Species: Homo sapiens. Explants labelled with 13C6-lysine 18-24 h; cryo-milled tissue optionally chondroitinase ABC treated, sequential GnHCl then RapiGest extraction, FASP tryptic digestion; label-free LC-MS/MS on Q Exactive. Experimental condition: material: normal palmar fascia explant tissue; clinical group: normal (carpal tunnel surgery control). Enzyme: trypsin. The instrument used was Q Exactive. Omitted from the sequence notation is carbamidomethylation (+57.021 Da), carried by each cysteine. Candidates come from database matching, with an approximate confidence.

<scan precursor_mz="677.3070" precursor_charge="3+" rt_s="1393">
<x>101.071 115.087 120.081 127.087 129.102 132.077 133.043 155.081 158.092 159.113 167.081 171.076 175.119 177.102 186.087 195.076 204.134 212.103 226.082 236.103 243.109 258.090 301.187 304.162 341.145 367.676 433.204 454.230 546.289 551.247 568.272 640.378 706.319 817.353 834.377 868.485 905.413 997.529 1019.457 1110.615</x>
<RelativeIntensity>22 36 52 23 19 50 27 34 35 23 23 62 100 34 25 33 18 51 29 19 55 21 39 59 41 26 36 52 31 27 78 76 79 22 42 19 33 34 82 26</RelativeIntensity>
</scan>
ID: NPELNPCSVNAQCIEER
Probability correct: 99%
Mods: only the fixed ones | Chemical formula: C81H132N26O31S2 | Monoisotopic mass: 2028.8993 Da | Precursor error: -0.1 ppm | Bond coverage: 12 of 16 | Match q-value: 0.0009 | Species: Homo sapiens | Measured neutral mass: 2028.899 Da | Residues whose order the peaks leave open: N1-P2, P6-V9
Peak assignments: {"y1": 175.119, "y2": 304.162, "y3": 433.204, "y4": 546.289, "y5": 706.319, "y6": 834.377, "y7": 905.413, "y8": 1019.457, "b2": 212.103, "b3": 341.145, "b4": 454.230, "b5": 568.272, "y1-17": 158.092, "y6-17": 817.353, "b2-17": 195.076, "b5-17": 551.247, "internal NA": 186.087, "internal PC": 258.090, "imm Q": 101.071, "imm C(cam)": 133.043}
Further peaks fit a co-eluting peptide: NQLEEVPSALPR (2+), giving b2 243.109, y6 640.378, y8 868.485, y9 997.529, y10 1110.615